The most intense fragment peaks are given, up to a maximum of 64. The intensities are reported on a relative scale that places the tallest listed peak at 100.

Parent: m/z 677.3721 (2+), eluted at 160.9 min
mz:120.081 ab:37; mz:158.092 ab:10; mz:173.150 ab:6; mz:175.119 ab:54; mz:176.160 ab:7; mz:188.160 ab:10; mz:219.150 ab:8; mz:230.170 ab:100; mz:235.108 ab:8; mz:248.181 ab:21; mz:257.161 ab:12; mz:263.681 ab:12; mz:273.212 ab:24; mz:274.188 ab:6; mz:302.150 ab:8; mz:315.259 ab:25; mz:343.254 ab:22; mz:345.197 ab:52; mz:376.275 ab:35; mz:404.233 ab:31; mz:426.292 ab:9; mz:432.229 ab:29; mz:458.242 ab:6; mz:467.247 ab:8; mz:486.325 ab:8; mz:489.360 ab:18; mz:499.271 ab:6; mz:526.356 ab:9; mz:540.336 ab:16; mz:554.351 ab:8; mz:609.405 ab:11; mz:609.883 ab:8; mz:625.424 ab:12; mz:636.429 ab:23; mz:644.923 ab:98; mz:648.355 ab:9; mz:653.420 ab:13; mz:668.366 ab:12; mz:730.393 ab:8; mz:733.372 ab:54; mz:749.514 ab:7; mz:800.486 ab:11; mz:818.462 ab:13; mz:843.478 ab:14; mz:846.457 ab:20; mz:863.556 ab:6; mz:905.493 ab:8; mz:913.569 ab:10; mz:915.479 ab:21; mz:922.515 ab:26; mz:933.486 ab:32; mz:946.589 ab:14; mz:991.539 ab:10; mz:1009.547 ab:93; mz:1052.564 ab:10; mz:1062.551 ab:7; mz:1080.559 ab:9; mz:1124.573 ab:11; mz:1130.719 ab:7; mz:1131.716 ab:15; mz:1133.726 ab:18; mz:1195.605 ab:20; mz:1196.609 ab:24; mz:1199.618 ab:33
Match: [TMT6plex]-DSPFGLSFVR
P(correct): 0.99
Not ruled out: none in contention
Chemical formula: C60[13C]4H97N14[15N]O17 | Precursor error: +0.4 ppm | Share of listed intensity explained: 51% | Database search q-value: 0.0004 | Organism: Homo sapiens
Peak annotations: immonium F (120.081); y1-NH3+ (158.092); y1+ (175.119); intact tag (230.170); int(SF) (235.108); y2-NH3+ (257.161); y2+ (274.188); int(PFG) (302.150); b1+ (345.197); a2+ (404.233); b2+ (432.229); parent-H2O++ (668.366); b5+ (733.372); a6+ (818.462); b6+ (846.457); y8-NH3+ (905.493); b7-H2O+ (915.479); y8+ (922.515); b7+ (933.486); y9-H2O+ (991.539); y9+ (1009.547); a8+ (1052.564); b8-H2O+ (1062.551); b8+ (1080.559)

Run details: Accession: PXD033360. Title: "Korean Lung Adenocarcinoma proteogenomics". The sample analysed here came from Homo sapiens. Sample conditions: material: lung tissue; clinical group: never-smoker lung adenocarcinoma without EGFR or ALK alteration; extract: tryptic peptides, high-pH reversed-phase fraction, global proteome; fraction: 8. Proteins were digested with trypsin. Instrument: Q Exactive (fragmentation by HCD).